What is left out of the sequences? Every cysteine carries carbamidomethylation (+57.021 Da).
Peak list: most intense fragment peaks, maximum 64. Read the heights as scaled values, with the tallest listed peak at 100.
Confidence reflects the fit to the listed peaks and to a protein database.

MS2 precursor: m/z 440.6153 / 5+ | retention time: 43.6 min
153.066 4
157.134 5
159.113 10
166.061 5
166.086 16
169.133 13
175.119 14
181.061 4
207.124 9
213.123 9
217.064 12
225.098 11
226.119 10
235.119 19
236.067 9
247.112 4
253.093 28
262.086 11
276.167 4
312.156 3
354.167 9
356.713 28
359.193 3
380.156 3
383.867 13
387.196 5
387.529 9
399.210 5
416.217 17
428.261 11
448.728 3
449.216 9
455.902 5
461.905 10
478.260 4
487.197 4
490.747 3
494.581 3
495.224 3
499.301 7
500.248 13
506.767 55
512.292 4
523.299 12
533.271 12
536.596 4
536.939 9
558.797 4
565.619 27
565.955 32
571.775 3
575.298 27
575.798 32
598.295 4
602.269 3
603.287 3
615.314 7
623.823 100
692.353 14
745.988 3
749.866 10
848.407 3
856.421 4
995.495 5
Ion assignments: y1 +R (175.119); y4 +PVG (428.261); y5 +A (499.301); y7^2 +GR (356.713); y10^2 +GGE (478.260); y11^2 +G (506.767); y12^2 +H (575.298); y12^3 (383.867); y13^2 +P (623.823); y13^3 (416.217); y14^2 +H (692.353); y14^3 (461.905); y15^2 +D (749.866); y15^3 (500.248); y16^3 +V (533.271); y17^3 +P (565.619); y11-NH3 (995.495); y13-NH3^2 (615.314); b3-H2O (226.119); b5-H2O (487.197); internal HP-CO (207.124); internal DH-CO (225.098); internal HP (235.119); internal VM(+15.99) (247.112); internal DH (253.093); internal M(+15.99)N (262.086); internal PVD (312.156); internal PVDH (449.216); y17^3+i (565.955); y12^2+i (575.798)
Assignment: GSVM(+15.99)NPVDHPHGGGEGRAPVGR (almost certain)
Chemical formula: C90H143N33O30S; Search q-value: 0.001; Order not shown by the fragments: G1-N5, G13-E15, G16-R17, P19-G21

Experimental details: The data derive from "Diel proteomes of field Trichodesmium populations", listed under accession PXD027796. Hand-picked colonies rinsed in filtered seawater, collected on 0.2 µm filters and flash frozen; SDS protein extraction, tube-gel trypsin digestion; 4 h C18 nanoLC gradient on a Q Exactive HF, MS1 m/z 380-1280, data-dependent acquisition. Recorded for this sample: organism: Trichodesmium; material: colonies of mixed morphology; setting: open ocean surface, subtropical Atlantic; extract: SDS protein extract, tryptic digest. Digestion was done with trypsin. The peptides were measured on Q Exactive HF.